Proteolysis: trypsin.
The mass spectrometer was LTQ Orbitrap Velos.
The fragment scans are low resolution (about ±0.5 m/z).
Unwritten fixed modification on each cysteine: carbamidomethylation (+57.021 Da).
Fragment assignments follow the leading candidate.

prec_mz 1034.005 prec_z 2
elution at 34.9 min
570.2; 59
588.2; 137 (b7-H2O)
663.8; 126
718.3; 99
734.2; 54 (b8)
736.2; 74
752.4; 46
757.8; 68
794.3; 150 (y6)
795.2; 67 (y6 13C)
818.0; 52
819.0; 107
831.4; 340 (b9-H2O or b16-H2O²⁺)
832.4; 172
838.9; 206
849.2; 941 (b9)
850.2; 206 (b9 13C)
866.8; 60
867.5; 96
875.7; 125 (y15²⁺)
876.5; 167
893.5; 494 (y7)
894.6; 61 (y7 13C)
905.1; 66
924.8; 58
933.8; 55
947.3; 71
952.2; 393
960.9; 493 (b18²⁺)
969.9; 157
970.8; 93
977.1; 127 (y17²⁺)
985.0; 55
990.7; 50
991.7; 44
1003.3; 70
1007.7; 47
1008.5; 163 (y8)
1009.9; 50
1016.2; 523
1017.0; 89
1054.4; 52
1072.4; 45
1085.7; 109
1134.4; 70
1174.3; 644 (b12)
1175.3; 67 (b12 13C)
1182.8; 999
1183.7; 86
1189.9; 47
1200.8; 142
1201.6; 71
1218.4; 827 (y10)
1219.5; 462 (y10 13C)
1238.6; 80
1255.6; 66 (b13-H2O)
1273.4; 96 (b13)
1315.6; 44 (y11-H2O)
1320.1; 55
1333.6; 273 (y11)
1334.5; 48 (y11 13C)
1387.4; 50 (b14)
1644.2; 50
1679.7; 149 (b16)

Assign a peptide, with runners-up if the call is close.
1. GGSDDSSKDPIDVNYEKLK (prob. 0.99)

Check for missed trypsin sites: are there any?
Total missed: 2 (after K8 and K17).